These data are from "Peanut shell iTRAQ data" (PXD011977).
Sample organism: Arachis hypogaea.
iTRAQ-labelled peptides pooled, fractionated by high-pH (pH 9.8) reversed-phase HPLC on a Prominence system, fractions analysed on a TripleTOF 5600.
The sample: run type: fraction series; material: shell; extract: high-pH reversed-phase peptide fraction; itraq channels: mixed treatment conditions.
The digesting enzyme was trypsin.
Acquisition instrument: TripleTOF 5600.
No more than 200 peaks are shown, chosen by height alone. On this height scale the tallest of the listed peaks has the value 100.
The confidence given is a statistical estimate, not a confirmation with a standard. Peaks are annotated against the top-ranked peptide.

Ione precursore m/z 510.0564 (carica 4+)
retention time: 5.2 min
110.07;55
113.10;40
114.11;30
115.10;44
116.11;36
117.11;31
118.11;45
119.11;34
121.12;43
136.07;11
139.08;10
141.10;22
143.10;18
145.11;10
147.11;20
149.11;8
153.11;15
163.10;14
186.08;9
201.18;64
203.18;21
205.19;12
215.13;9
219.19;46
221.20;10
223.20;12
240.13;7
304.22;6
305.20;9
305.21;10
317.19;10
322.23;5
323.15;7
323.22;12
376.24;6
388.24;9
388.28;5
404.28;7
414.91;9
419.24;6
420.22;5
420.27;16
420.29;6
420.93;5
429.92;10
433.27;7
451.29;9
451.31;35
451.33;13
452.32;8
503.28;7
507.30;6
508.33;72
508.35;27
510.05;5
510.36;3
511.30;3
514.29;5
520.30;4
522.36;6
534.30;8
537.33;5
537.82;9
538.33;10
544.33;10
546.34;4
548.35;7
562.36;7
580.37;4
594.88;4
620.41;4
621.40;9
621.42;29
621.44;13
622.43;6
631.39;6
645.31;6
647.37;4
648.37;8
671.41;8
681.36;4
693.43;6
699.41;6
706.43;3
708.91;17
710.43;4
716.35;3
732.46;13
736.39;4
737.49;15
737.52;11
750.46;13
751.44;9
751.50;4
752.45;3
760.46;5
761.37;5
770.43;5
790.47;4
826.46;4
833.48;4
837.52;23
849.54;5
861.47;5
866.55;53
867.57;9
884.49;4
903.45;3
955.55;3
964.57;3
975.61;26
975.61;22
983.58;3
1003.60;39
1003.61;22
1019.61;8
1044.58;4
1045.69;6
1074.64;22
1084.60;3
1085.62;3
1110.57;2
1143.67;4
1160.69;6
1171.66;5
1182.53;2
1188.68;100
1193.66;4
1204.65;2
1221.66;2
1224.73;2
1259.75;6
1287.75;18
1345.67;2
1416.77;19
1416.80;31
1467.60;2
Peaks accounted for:
* 451.31 = y1 +K[iTRAQ8plex]
* 508.33 = y2 +G
* 621.42 = y3 +L
* 750.46 = y4 +E
* 849.54 = y5 +V
* 1171.66 = y8 +HAN
* 737.52 = b1 +[iTRAQ8plex]-K[iTRAQ8plex]
* 866.55 = b2 +E
* 1003.61 = b3 +H
* 1074.64 = b4 +A
* 537.82 = b4(2+)
* 1188.68 = b5 +N
* 1287.75 = b6 +V
* 429.92 = b6(3+)
* 1416.80 = b7 +E
* 708.91 = b7(2+)
* 732.46 = y4-H2O
* 975.61 = a3
* 1160.69 = a5
* 1259.75 = a6
* 510.05 = p(4+)
* 110.07 = Imm-H
* 113.10 = reporter
* 114.11 = reporter
* 115.10 = reporter
* 116.11 = reporter
* 117.11 = reporter
* 118.11 = reporter
* 119.11 = reporter
* 121.12 = reporter
* 538.33 = b4(2+) iso1
Suggested sequence: [iTRAQ8plex]-K[iTRAQ8plex]EHANVELGK[iTRAQ8plex] (confidence 99%)
Modifications: an iTRAQ 8-plex tag on the N-terminus, an iTRAQ 8-plex tag on K1 and an iTRAQ 8-plex tag on K10 | Calculated monoisotopic mass: 2036.2147 Da | Bonds covered: 9 of 9 | Precursor neutral mass: 2036.196 Da | Order not fixed by the main ion series: none